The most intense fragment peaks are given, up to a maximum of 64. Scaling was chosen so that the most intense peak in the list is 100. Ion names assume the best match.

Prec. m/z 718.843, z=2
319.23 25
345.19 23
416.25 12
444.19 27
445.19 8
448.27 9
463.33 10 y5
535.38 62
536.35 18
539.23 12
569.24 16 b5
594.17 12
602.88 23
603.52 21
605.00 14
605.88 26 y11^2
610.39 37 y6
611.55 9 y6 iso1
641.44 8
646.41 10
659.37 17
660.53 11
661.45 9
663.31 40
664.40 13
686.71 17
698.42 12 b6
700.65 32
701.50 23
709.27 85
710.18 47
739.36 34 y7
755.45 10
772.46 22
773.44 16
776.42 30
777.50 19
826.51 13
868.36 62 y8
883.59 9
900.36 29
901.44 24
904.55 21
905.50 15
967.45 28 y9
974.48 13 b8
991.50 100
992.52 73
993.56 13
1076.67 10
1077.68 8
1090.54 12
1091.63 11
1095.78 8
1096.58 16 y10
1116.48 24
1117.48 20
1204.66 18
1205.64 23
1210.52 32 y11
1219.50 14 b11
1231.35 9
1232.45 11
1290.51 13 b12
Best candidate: LINEVEEM(+15.99)GGMAK
Est. probability: 99%
Modifications: oxidation on M8 | Chemical formula: C59H101N15O22S2 | Calculated mass: 1435.6687 Da | Matched intensity: 22% | From protein: methylmalonyl-CoA mutase (CGI_10009501, K1QE55) | Residues: 432-444 | Organism: Magallana gigas | Residues whose order the peaks leave open: G9-M11

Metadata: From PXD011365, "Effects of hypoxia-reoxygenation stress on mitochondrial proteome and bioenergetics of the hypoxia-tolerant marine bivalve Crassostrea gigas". Species sampled: Magallana gigas. Sample details: material: gill mitochondria. The proteins were cleaved with trypsin. Precursor fragmentation: CID. Fragments were measured at unit resolution, so match them within 0.5 m/z.